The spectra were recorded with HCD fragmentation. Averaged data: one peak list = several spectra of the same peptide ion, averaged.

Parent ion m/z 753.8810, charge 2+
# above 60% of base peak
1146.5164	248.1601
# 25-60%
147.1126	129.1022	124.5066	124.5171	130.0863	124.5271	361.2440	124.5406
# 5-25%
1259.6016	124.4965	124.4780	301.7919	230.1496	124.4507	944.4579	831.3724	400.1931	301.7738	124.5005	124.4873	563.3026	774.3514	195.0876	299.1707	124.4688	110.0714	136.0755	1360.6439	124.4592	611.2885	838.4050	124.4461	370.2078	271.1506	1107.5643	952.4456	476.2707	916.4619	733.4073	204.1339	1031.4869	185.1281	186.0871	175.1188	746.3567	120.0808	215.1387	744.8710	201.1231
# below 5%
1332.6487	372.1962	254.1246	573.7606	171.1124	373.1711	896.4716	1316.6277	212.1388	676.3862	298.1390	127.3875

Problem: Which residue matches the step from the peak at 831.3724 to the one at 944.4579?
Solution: Between the peaks lies a gap of 113.0855, matching leucine or isoleucine (L/I), for which the residue mass is 113.0841.

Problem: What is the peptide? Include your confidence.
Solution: GGREPNYGLSDITK [99%]

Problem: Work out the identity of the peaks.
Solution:
129.10: y1-H2O
130.09: y1-NH3
136.08: immonium Y
147.11: y1
171.11: int(GL)
201.12: int(LS)
215.14: int(IT)
230.15: y2-H2O
248.16: y2
254.12: b3-NH3
271.15: b3
361.24: y3
372.20: a4
373.17: int(GLSD)
400.19: b4
476.27: y4
563.30: y5
573.76: b11++
611.29: b6
676.39: y6
733.41: y7
744.87: p-H2O++
746.36: a7
774.35: b7
831.37: b8
896.47: y8
916.46: a9
944.46: b9
1031.49: b10
1107.56: y10
1146.52: b11
1259.60: b12
1332.65: a13
1360.64: b13

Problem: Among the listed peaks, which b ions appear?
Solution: b3, b4, b6, b7, b8, b9, b10, b11, b12 and b13.

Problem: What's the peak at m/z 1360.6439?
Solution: m/z 1360.6439 represents b13, namely the first 13 residues (GGREPNYGLSDIT), charge 1+.

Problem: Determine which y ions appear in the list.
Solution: y1, y2, y3, y4, y5, y6, y7, y8 and y10.